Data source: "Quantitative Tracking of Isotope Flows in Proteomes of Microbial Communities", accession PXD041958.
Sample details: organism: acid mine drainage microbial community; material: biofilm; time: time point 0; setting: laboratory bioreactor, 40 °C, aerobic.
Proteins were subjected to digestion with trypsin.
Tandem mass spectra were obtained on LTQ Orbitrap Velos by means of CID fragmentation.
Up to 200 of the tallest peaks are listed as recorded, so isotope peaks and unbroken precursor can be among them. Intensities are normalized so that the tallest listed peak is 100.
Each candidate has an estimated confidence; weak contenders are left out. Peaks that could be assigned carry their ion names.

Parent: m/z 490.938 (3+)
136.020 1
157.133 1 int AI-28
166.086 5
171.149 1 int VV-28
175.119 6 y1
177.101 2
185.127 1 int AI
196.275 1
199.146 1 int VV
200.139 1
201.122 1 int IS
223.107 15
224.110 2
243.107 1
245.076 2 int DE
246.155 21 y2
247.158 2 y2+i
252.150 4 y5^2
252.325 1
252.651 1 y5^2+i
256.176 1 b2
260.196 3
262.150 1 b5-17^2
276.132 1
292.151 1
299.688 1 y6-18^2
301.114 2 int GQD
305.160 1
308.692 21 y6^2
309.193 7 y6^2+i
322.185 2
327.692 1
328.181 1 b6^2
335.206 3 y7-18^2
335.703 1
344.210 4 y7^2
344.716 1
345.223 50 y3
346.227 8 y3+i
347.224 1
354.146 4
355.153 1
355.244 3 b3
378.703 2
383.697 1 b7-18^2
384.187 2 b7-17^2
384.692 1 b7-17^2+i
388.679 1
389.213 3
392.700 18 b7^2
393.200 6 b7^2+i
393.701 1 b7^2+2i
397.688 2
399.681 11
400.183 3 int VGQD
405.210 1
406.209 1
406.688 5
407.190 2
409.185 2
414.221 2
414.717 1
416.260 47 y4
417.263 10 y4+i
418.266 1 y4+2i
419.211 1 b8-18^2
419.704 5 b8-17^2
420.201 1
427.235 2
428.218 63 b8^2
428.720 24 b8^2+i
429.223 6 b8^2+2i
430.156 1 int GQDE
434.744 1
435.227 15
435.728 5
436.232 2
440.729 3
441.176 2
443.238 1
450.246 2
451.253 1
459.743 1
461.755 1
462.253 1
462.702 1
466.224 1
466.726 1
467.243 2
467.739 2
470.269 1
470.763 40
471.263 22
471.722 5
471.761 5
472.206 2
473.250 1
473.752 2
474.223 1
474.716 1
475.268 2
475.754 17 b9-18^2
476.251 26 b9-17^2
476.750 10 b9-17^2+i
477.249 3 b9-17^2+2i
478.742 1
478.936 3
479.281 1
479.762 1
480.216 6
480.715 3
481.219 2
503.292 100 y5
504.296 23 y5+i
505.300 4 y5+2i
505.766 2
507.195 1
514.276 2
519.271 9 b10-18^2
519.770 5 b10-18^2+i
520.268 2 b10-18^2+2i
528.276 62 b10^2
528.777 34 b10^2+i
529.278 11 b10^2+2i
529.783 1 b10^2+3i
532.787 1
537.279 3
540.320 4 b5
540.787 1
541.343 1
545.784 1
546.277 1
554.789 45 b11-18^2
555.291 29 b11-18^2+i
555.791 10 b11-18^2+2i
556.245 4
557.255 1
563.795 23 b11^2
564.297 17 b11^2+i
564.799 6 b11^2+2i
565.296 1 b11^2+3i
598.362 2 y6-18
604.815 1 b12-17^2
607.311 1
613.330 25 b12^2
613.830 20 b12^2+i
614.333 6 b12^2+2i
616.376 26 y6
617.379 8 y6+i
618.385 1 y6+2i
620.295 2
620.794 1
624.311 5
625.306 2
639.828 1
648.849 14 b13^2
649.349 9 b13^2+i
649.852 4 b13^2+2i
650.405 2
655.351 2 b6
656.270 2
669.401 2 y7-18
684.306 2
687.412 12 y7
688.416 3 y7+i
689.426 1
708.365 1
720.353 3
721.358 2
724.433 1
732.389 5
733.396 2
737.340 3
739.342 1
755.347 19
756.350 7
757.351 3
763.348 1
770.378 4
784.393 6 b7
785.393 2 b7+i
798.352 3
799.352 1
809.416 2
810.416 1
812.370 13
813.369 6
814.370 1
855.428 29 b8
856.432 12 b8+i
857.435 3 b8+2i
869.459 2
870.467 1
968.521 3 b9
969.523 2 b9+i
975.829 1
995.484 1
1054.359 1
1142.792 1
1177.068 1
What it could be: {"RVVGQDEAISAVAR": "99%"}
Molecular formula: C61H107N21O21
Calculated mass: 1469.7950 Da
Bond coverage: 11 of 13